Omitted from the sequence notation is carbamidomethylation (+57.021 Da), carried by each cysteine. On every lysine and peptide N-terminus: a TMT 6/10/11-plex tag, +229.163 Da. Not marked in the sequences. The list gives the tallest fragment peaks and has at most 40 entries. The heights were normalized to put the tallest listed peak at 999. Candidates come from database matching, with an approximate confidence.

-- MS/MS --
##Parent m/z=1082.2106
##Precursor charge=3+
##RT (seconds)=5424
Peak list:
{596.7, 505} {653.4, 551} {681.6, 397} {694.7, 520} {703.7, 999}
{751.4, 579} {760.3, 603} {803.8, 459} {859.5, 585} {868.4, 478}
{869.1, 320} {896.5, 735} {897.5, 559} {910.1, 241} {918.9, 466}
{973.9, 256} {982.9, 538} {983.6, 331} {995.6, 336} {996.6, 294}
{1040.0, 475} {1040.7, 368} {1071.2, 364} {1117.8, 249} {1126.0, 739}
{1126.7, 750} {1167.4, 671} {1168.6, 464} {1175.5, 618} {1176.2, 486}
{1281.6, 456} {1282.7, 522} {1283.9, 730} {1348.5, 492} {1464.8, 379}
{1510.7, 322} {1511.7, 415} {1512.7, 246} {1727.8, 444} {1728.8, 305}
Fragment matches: b7++ = 596.7 | b9++ = 703.7 | b10++ = 760.3 | b11++ = 803.8 | y8 = 896.5 | b13++ = 918.9 | b14++ = 982.9 | y9 = 995.6 | b15++ = 1040.0 | b17++ = 1126.0 | y11 = 1167.4 | y11 isotope = 1168.6 | b18++ = 1175.5 | y12 = 1281.6 | y14 = 1510.7
Matches:
1. KFQGASNLTLSETQNGDVSEETMGSR | 90%
PTMs: only the fixed ones
Elemental formula: C129[13C]8H224N36[15N]2O50S
Mass error: +0.5 ppm
Bonds covered: 10 of 25
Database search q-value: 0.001
Source protein: ATP-dependent RNA helicase DDX18 (DDX18, Q9NVP1)
Position in protein: 26-51
Taxon: Homo sapiens
Observed mass: 3243.610 Da
Residues whose order the peaks leave open: K1-N7, L8-T9, G16-D17, S19-R26

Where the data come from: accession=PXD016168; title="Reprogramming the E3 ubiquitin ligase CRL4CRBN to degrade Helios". The specimen is from Homo sapiens. Recorded for this sample: run type: fraction series; strain: Jurkat; material: cells; health: T-cell acute lymphoblastic leukemia cell line; time: 4 hours; tmt channels: vehicle (DMSO) x3, ALV1 1 µM, ALV2 1 µM; fraction: 12. Digestion: trypsin. Instrument: Orbitrap Fusion Lumos (fragmentation by CID). Fragment tolerance: 0.5 m/z.